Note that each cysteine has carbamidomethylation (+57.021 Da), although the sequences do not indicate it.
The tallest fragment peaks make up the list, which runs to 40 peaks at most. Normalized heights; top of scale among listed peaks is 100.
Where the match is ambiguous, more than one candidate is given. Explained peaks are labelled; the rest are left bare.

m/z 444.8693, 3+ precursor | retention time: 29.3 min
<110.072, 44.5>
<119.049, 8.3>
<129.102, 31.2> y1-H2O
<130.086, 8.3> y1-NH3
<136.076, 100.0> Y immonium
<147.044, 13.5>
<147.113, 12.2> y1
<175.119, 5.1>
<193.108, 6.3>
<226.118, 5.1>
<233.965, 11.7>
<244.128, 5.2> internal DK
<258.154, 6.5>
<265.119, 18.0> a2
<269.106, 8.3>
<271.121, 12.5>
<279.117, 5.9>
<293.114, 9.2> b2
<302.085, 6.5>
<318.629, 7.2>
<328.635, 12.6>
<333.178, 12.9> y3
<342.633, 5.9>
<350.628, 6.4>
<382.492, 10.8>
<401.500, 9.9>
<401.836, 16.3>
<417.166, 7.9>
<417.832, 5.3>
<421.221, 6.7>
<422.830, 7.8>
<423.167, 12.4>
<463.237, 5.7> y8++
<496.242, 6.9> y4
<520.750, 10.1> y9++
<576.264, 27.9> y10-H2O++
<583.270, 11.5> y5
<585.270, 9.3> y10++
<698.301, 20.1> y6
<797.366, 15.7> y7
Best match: YEDKVDSYGEK
Estimated probability: 99%
PTMs: none
Elemental formula: C58H85N13O23
Calculated mass: 1331.5881 Da
Error: -1.5 ppm
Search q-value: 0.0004
Measured neutral mass: 1331.586 Da

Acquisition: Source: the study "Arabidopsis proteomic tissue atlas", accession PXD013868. The sample was taken from Arabidopsis thaliana. Experimental condition: strain: Columbia-0; genotype: wild type. Protease for the digest: trypsin. Fragment spectra were generated by HCD and measured on Q Exactive HF.